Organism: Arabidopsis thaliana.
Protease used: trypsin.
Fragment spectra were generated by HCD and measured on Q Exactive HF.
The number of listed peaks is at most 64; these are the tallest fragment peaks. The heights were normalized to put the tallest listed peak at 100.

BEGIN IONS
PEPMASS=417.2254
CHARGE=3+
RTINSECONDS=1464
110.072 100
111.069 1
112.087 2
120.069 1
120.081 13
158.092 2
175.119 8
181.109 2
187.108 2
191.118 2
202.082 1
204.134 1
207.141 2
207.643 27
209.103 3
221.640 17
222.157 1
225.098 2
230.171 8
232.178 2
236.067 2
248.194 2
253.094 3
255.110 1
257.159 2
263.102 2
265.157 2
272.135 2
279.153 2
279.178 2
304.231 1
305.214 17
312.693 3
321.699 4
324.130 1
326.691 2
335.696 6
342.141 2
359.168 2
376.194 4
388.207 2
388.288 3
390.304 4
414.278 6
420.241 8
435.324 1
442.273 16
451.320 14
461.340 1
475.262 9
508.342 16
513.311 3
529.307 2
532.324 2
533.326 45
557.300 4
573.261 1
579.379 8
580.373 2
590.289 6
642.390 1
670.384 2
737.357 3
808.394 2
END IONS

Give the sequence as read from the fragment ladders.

Given a precursor m/z of 417.2254 and a charge of 3+, the neutral mass equals 1248.654 Da.

y series, reading in from the C-terminus, initial value water plus a proton (19.018):
y1 175.119: +156.101 = R
y3 376.194: +201.075 = a gap that could be N + S
y4 475.262: +99.068 = V
y5 590.289: +115.027 = D
y6 737.357: +147.068 = F
y7 808.394: +71.037 = A
Subtract the last y ion from the whole peptide (MH+): 441.27 = H with the terminal +304.21

b ladder (N-terminus first), start = proton (1.007):
b1 442.273: +441.266 = H with the terminal +304.21
b2 513.311: +71.038 = A

These steps get as far as [+304.2071]-HAFDV{201.075}R, leaving the gaps open.

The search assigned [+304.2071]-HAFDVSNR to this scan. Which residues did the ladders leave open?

The gap of 201.075 is SN, calculated 201.075.
The whole peptide comes to 1248.654 Da, against 1248.654 measured.

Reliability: 99%
Ions assigned:
H immonium	110.072
R-NH3 immonium	112.087
F immonium	120.081
y(1)-NH3	158.092
y(1)	175.119
int VS	187.108
int SN	202.082
b(1)^2	221.640
b(2)^2	257.159
int FD	263.102
y(2)-NH3	272.135
tag ion	305.214
y(3)-NH3	359.168
y(3)	376.194
b(4)^2	388.207
a(1)	414.278
b(1)	442.273
y(4)	475.262
b(2)	513.311
y(5)-NH3	573.261
y(5)	590.289
y(6)	737.357
y(7)	808.394